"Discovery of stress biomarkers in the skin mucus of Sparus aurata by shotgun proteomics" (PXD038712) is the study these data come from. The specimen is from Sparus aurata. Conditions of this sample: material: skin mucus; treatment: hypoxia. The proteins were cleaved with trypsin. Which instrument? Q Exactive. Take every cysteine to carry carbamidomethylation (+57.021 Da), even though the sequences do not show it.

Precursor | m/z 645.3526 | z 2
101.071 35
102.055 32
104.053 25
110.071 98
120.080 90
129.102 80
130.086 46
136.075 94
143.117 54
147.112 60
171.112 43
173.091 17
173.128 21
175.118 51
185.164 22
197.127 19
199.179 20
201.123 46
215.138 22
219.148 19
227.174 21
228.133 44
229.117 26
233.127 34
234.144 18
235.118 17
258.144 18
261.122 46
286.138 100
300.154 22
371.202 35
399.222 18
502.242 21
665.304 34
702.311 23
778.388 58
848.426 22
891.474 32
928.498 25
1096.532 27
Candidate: VADLLLYMHSK
Estimated probability: 99%
Mods: none; Elemental formula: C59H96N14O16S; Cleavages seen: 9 of 10; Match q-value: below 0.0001; Order not shown by the fragments: V1-A2
Fragment ions:
286.138	b3
110.071	imm(H)
136.075	imm(Y)
129.102	y1-H2O
147.112	y1
778.388	y6
143.117	a2
201.123	DL-CO internal
130.086	y1-NH3
171.112	b2
371.202	y3
665.304	y5
891.474	y7
229.117	DL internal
104.053	imm(M)
300.154	ADL internal
227.174	LL internal
502.242	y4
199.179	LL-CO internal
399.222	b4
258.144	a3
234.144	y2